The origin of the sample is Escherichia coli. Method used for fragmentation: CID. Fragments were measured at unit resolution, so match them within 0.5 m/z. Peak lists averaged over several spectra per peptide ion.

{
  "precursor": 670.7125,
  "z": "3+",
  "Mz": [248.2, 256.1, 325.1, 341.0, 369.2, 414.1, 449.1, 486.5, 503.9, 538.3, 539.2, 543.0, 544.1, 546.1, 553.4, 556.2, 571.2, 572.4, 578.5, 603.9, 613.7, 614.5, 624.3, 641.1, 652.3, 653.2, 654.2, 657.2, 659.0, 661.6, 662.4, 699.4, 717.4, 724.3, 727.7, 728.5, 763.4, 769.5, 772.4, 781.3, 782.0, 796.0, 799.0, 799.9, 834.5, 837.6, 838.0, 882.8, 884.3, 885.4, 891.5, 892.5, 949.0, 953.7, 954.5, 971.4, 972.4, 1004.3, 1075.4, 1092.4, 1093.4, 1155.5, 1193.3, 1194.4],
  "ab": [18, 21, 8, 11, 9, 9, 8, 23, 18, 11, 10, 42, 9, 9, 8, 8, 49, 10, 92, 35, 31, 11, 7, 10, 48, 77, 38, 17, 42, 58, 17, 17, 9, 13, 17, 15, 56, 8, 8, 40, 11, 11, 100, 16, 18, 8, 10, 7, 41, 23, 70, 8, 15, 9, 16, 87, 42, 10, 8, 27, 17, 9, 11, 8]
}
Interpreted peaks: y2 = 248.2; b3-H2O = 325.1; b4 = 414.1; y10++ = 543.0; y5-H2O = 553.4; b6 = 556.2; y5 = 571.2; y11++ = 578.5; y12++ = 613.7; b7-H2O = 653.2; b7-H2O 13C = 654.2; y6 = 699.4; y14++ = 727.7; y15++ = 763.4; y16++ = 799.0; y17++ = 834.5; y8 = 884.3; y8 13C = 885.4; y18++ = 891.5; y19++ = 949.0; y9-NH3 = 954.5; y9 = 971.4; y9 13C = 972.4; y11 = 1155.5
Candidate sequences:
1. LDNAAADLAAISGQKPLITK, probability 99%
Matched intensity: 58%
Source protein: Large ribosomal subunit protein uL5 (rplE, P62399)
Residues: 50-69